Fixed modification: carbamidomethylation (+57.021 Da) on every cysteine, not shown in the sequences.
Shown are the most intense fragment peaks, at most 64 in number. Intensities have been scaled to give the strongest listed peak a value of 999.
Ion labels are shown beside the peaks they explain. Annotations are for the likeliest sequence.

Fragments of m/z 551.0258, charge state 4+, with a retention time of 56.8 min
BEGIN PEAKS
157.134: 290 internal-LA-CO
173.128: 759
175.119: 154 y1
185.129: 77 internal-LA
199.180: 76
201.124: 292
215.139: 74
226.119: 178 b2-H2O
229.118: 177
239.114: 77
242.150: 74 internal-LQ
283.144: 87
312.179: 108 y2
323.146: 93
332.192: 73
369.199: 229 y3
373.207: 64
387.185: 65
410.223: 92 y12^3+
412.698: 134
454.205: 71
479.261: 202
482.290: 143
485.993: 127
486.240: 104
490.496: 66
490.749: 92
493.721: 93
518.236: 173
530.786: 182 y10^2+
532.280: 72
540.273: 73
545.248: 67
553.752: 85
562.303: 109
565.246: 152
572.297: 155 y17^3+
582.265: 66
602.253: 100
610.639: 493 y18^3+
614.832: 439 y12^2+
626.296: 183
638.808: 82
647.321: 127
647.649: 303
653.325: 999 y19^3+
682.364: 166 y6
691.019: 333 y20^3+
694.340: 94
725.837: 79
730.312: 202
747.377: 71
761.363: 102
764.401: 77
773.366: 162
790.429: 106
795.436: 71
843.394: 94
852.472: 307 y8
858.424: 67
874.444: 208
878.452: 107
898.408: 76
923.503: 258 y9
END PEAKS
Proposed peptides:
- (+43.01)-SLQDASRGDPAHAGLAELGHR, almost certain, 99%
Chemical formula: C90H145N33O32
Calculated monoisotopic mass: 2200.0733 Da
Precursor mass error: +0.3 ppm
Explained intensity: 43%
Backbone bonds with an ion: 12 of 20
Protein: Pre-B-cell leukemia transcription factor-interacting protein 1 (PBXIP1, Q96AQ6)
Taxon: Homo sapiens

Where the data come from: Material from Homo sapiens was analysed. Experimental condition: strain: U2OS; extract: His10-SUMO-2 conjugate purification (denaturing). The digesting enzyme was trypsin. Fragmentation by HCD.